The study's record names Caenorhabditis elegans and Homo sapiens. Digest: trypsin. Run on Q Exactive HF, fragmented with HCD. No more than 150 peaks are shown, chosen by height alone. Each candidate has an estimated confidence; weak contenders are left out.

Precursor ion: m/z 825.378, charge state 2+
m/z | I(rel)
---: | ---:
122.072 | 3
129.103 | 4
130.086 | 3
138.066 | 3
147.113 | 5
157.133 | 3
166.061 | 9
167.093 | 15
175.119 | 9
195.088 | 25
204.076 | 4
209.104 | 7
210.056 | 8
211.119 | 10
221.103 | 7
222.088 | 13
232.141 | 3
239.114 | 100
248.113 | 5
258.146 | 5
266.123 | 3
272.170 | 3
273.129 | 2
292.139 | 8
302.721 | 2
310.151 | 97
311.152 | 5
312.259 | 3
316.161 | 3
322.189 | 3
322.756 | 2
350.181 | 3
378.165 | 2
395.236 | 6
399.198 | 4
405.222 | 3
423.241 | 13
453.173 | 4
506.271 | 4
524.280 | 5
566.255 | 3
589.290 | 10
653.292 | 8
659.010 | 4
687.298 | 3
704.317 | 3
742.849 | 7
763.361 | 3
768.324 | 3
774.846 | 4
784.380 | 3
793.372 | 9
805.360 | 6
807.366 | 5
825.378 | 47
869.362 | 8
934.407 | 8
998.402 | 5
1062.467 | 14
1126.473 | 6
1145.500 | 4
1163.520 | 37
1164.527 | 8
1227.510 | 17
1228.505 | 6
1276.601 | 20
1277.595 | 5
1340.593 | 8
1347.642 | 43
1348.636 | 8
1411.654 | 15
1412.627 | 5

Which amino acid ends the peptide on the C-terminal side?
Arginine, R.

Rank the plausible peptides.
  THAITQETDTETM(ox)R (confidence 99%)

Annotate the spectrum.
175.119 -> y1; 209.104 -> int HA; 211.119 -> a2; 221.103 -> b2-H2O; 239.114 -> b2; 292.139 -> b3-H2O; 310.151 -> b3; 311.152 -> b3 iso1; 322.189 -> int HAI; 405.222 -> b4-H2O; 423.241 -> b4; 506.271 -> b5-H2O; 524.280 -> b5; 589.290 -> y5-CH4SO; 653.292 -> y5; 704.317 -> y6-CH4SO; 742.849 -> y13-CH4SO++; 763.361 -> b7-H2O; 768.324 -> y6; 774.846 -> y13++; 793.372 -> precursor-CH4SO++; 825.378 -> precursor++; 869.362 -> y7; 934.407 -> y8-CH4SO; 998.402 -> y8; 1062.467 -> y9-CH4SO; 1126.473 -> y9; 1163.520 -> y10-CH4SO; 1164.527 -> y10-CH4SO iso1; 1227.510 -> y10; 1228.505 -> y10 iso1; 1276.601 -> y11-CH4SO; 1277.595 -> y11-CH4SO iso1; 1340.593 -> y11; 1347.642 -> y12-CH4SO; 1348.636 -> y12-CH4SO iso1; 1411.654 -> y12

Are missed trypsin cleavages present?
None were missed.

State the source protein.
Intermediate filament protein ifa-1 (ifa-1, P90901, Caenorhabditis elegans), residues 434 to 447.